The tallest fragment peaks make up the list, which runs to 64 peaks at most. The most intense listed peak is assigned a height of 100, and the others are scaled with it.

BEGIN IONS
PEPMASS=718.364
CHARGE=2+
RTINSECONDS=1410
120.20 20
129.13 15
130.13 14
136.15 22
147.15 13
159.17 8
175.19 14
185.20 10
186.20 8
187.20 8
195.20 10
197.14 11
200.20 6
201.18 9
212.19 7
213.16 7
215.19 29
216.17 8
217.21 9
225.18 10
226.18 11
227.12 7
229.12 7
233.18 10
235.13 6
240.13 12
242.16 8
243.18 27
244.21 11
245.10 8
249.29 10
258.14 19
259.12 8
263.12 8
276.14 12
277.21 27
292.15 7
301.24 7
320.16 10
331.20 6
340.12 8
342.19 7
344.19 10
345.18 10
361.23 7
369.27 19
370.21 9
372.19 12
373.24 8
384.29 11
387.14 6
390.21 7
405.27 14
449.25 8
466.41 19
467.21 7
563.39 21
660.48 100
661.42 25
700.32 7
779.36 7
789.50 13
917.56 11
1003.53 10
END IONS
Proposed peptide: ELFEQEPPPPPR (confident, 99%)
Modified residues: none | Calculated mass: 1434.7143 Da | Share of listed intensity explained: 42% | Species: Apis mellifera | Order not shown by the fragments: E1-L2
Fragment annotation: 175.19 (y1), 369.27 (y3), 466.41 (y4), 563.39 (y5), 660.48 (y6), 789.50 (y7), 917.56 (y8), 243.18 (b2), 390.21 (b3), 449.25 (y4-NH3), 225.18 (b2-H2O), 372.19 (b3-H2O), 215.19 (a2), 120.20 (imm(F)), 467.21 (y4 13C), 661.42 (y6 13C)

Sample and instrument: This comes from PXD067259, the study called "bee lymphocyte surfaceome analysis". The sample under study is from Apis mellifera. Sample details: material: hemocytes; extract: cell-surface tryptic shaving peptides. Digestion protease: trypsin. Tandem mass spectra were obtained on Orbitrap Exploris 240 by means of HCD fragmentation. Fragment m/z values are accurate only to about 0.5.